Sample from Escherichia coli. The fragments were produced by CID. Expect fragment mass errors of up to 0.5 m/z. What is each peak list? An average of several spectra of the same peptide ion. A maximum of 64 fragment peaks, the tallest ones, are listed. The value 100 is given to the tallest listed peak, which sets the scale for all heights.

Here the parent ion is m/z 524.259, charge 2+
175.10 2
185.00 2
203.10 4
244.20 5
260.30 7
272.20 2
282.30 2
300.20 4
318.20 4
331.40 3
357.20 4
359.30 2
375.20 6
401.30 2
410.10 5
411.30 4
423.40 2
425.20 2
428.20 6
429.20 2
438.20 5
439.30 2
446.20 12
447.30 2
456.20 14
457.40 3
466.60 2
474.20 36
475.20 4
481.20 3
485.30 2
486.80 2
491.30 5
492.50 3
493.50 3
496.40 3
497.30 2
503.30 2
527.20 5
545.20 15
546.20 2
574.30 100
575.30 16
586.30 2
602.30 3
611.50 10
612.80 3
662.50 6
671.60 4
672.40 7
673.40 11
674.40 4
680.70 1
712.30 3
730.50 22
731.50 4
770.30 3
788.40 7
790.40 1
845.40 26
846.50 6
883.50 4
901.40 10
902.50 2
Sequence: DSDGVAGWIK - 99%
PTMs: none
Elemental formula: C46H70N12O16
Calculated monoisotopic mass: 1046.5033 Da
Backbone bonds with an ion: 8 of 9
From protein: Penicillin-binding protein 1B (mrcB, P02919)
Protein positions: 829-838
Species: Escherichia coli
Residues whose order the peaks leave open: D1-S2
Explained peaks:
175.10 2 a2
185.00 2 b2-H2O
203.10 4 b2
244.20 5 none
260.30 7 y2
272.20 2 none
282.30 2 none
300.20 4 b3-H2O
318.20 4 b3
331.40 3 none
357.20 4 b4-H2O
359.30 2 none
375.20 6 b4
401.30 2 none
410.10 5 none
411.30 4 none
423.40 2 none
425.20 2 none
428.20 6 none
429.20 2 none
438.20 5 none
439.30 2 none
446.20 12 y3
447.30 2 y3 isotope
456.20 14 b5-H2O
457.40 3 b5-H2O isotope
466.60 2 none
474.20 36 b5
475.20 4 b5 isotope
481.20 3 none
485.30 2 y4-H2O
486.80 2 none
491.30 5 none
492.50 3 none
493.50 3 none
496.40 3 none
497.30 2 none
503.30 2 y4
527.20 5 b6-H2O
545.20 15 b6
546.20 2 b6 isotope
574.30 100 y5
575.30 16 y5 isotope
586.30 2 none
602.30 3 b7
611.50 10 none
612.80 3 none
662.50 6 none
671.60 4 none
672.40 7 none
673.40 11 y6
674.40 4 y6 isotope
680.70 1 none
712.30 3 none
730.50 22 y7
731.50 4 y7 isotope
770.30 3 b8-H2O
788.40 7 b8
790.40 1 none
845.40 26 y8
846.50 6 y8 isotope
883.50 4 b9-H2O
901.40 10 b9
902.50 2 b9 isotope